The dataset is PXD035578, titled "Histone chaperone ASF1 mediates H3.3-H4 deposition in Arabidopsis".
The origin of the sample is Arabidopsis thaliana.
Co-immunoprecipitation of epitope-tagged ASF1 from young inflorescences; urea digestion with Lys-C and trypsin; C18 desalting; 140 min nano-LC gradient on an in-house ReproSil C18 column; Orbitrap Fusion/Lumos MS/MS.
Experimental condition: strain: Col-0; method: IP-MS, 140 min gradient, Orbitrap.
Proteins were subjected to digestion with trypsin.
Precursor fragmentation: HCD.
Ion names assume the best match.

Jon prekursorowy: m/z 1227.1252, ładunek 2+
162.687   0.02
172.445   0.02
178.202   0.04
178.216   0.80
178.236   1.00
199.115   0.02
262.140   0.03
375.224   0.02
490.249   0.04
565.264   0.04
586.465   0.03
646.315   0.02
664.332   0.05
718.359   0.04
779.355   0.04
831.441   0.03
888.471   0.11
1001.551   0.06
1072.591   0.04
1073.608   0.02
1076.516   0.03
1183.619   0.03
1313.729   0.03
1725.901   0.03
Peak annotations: 262.140 (y2); 375.224 (y3); 490.249 (y4); 565.264 (b5); 646.315 (b6-18); 664.332 (b6); 718.359 (y6); 779.355 (b7); 831.441 (y7); 888.471 (y8); 1001.551 (y9); 1072.591 (y10); 1183.619 (y11-17); 1313.729 (y12)
Sequences that fit: {"FSSDKVDTM(ox)IIQAIGLLDDLDK": "99%"}
Calculated mass: 2452.2407 Da; Matched intensity: 22%; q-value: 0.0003; Precursor neutral mass: 2452.236 Da